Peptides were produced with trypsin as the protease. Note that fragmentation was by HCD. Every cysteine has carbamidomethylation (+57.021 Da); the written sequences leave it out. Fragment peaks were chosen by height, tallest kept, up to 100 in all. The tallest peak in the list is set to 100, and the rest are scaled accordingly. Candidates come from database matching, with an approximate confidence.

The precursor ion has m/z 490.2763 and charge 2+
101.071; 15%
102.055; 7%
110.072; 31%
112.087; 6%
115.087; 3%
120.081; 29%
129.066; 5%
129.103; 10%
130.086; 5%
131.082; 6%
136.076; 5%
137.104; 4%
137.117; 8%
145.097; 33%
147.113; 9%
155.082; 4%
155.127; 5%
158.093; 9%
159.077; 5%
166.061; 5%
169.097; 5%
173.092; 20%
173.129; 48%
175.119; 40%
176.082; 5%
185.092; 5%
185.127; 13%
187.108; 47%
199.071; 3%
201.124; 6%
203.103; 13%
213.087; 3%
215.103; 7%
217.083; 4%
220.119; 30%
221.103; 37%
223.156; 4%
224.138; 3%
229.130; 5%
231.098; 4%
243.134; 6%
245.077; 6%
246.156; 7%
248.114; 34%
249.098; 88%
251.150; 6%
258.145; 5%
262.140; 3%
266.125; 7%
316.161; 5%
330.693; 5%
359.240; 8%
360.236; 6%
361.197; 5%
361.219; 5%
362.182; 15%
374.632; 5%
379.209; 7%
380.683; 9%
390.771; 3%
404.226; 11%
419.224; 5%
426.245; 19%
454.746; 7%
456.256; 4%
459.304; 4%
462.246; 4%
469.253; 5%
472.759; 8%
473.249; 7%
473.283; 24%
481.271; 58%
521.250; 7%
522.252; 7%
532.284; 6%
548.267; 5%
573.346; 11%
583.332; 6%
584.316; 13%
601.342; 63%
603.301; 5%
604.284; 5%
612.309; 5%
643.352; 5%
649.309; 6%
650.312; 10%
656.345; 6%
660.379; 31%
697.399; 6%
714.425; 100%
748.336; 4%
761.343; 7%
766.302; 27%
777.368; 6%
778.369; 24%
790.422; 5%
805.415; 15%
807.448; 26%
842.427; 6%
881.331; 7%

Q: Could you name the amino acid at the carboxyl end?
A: Arginine, i.e. R.

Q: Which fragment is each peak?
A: 175.119 y1 +R | 246.156 y2 +A | 359.240 y3 +L | 473.283 y4 +N | 601.342 y5 +Q | 714.425 y6 +L | 426.245 y7^2+ +H | 266.125 b2 +QH | 379.209 b3 +L | 158.093 y1-17 | 229.130 y2-17 | 456.256 y4-17 | 584.316 y5-17 | 697.399 y6-17 | 248.114 b2-18 | 249.098 b2-17 | 361.197 b3-18 | 362.182 b3-17 | 603.301 b5-18 | 604.284 b5-17 | 101.071 a1 | 481.271 parent-18^2+ | 185.127 int(LA) | 223.156 int(HL-28) | 251.150 int(HL) | 110.072 H immonium | 112.087 R-17 immonium

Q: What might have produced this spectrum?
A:
1. QHLQNLAR	0.99

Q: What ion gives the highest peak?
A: m/z: 714.425 | Ion: y6 | Description: the last 6 residues (LQNLAR), charge 1+

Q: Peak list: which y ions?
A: y1, y2, y3, y4, y5, y6 and y7.

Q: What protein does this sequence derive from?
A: Serine/threonine-protein kinase SIK2 (SIK2, Q9H0K1), residues 600 to 607.

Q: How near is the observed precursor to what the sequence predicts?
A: Calculated m/z: 490.2752; error: +2.2 ppm.